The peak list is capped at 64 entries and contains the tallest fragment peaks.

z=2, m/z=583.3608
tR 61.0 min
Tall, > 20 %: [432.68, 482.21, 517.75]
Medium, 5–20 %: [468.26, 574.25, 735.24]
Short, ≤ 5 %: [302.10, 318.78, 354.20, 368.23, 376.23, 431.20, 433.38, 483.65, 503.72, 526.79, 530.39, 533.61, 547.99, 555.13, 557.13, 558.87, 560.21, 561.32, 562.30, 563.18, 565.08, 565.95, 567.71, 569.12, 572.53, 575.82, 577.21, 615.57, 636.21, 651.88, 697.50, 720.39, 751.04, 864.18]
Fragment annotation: 431.20: y4 | 565.08: b3 | 636.21: b4 | 735.24: b5 | 864.18: b6 | 432.68: b6 2+ | 482.21: b7 2+ | 517.75: b8 2+ | 574.25: parent-H2O 2+
Proposed peptide: (+229.16)-VVHAVEVAL
Confidence in the match: very high
Elemental formula: C51[13C]4H93N12[15N]O14; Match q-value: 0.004; Protein's organism: Bos taurus; Observed mass: 1164.707 Da; Cleavage: one end was not made by the enzyme

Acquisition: The sample was taken from Mus musculus. Proteins were proteolysed with trypsin. Fragmentation was done with CID. The fragment scans are low resolution (about ±0.5 m/z).